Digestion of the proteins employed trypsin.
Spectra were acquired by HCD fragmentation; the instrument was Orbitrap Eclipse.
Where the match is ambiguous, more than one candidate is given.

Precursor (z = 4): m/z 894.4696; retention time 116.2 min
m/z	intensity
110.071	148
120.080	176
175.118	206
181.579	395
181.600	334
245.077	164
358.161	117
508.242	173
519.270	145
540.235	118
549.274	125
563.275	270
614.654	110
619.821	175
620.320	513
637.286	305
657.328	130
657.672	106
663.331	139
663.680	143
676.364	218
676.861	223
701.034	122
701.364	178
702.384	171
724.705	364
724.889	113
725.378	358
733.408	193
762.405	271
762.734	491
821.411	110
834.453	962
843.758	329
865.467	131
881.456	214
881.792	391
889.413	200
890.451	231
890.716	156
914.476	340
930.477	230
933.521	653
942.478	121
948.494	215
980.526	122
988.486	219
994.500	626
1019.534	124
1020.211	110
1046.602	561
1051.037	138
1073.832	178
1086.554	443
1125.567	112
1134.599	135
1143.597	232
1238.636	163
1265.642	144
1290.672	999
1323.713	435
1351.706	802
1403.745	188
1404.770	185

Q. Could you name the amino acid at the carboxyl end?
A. Residue: arginine (R).

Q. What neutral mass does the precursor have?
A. M = (m/z − 1.00728) × 4 = 3573.849 Da.

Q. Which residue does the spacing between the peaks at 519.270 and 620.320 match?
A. The residue mass of threonine (T) is 101.048, which matches the gap of 101.050.

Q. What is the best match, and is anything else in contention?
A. SGNTFRPEVHLLPPPSEELALN[Deamidated]ELVTLTC[Carbamidomethyl]LAR (very likely)

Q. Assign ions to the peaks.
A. y1 (175.118) | y4 (519.270) | y5 (620.320) | y6 (733.408) | y7 (834.453) | y8 (933.521) | y9 (1046.602) | y11 (1290.672) | y12 (1403.745) | y12++ (702.384) | b6 (663.331) | b8 (889.413) | b9 (988.486) | b10++ (563.275) | b11 (1238.636) | b11++ (619.821) | b12 (1351.706) | b12++ (676.364) | b13++ (724.889) | b16++ (865.467) | b18++ (994.500) | b19++ (1051.037) | b19+++ (701.034) | b20++ (1086.554) | b20+++ (724.705) | b21+++ (762.405) | b23+++ (843.758) | b24+++ (881.456) | b25+++ (914.476) | b28+++ (1019.534) | b21-NH3++ (1134.599) | a12 (1323.713) | int N[Deamidated]E (245.077) | int LN[Deamidated]E (358.161) | int PPPSE (508.242) | int PPSEE (540.235) | int PPPSEE (637.286) | imm H (110.071) | imm F (120.080) | b12++ 13C (676.861) | b19+++ 13C (701.364) | b21+++ 13C (762.734) | b24+++ 13C (881.792)

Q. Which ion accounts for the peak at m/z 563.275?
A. The ion at m/z 563.275 is b10++, corresponding to the first 10 residues (SGNTFRPEVH), charge 2+.

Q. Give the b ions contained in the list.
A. b6, b8, b9, b10, b11, b12, b13, b16, b18, b19, b20, b21, b23, b24, b25 and b28.